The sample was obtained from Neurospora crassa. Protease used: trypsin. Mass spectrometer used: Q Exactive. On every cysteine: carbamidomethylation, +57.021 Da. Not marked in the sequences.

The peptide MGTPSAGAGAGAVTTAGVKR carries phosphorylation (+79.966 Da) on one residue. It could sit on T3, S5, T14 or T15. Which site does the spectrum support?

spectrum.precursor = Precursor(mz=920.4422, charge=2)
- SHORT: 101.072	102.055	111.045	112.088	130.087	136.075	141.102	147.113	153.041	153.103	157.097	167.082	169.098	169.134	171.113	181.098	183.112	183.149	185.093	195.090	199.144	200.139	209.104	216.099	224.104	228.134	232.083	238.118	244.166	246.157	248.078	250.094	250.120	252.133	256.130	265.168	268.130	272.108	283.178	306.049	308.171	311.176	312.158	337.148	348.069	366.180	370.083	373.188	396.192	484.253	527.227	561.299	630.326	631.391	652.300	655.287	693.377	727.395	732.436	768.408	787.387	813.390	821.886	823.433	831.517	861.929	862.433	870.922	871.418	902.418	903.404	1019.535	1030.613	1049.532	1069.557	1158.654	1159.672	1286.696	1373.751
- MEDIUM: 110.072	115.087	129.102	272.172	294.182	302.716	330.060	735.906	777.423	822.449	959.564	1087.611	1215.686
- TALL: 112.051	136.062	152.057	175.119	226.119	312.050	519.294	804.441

Site = T3; peptide = MGT[Phospho]PSAGAGAGAVTTAGVKR. Placement on T3 fits b3 at 370.083, y17++ at 735.906 and y16 at 1373.751; placement on S5 does not. The evidence from y10 at 959.564, y12 at 1087.611 and y14 at 1215.686 fits T3 and not T14. On the basis of y10 at 959.564, y12 at 1087.611 and y14 at 1215.686, the site that fits is T3, not T15.

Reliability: 0.99
Ions assigned:
y1: 175.12
y6: 631.39
y7: 732.44
y8: 831.52
y10: 959.56
y11: 1030.61
y12: 1087.61
y13: 1158.65
y14: 1215.69
y15: 1286.70
y16: 1373.75
y17++: 735.91
b3: 370.08
y17-NH3++: 727.40
y18-H3PO4++: 777.42
b3-H3PO4: 272.11
b6-H3PO4: 527.23
b8-H3PO4: 655.29
immonium R-NH3: 112.09